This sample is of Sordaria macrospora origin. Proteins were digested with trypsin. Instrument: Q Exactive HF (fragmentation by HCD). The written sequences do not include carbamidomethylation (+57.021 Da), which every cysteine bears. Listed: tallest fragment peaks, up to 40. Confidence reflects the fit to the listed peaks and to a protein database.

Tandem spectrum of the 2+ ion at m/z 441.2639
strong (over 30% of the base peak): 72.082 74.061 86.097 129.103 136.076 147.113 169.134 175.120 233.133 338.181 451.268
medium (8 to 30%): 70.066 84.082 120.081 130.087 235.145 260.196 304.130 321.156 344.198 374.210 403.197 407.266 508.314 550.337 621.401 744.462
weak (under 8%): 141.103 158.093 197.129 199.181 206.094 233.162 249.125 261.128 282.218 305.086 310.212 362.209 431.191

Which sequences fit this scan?
M[+15.9949]LITFIK, very high, 99%

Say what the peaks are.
{"imm. T": 74.061, "imm. K-NH3": 84.082, "imm. L/I": 86.097, "imm. F": 120.081, "y1-H2O": 129.103, "y1-NH3": 130.087, "y1": 147.113, "b2-CH4SO": 197.129, "a2": 233.133, "y2": 260.196, "b2": 261.128, "b3-CH4SO": 310.212, "int. ITF-H2O": 344.198, "int. ITF": 362.209, "b3": 374.210, "y3": 407.266, "y4": 508.314, "y5": 621.401}

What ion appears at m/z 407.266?
You are looking at y3 at m/z 407.266, which corresponds to the last 3 residues (FIK), charge 1+.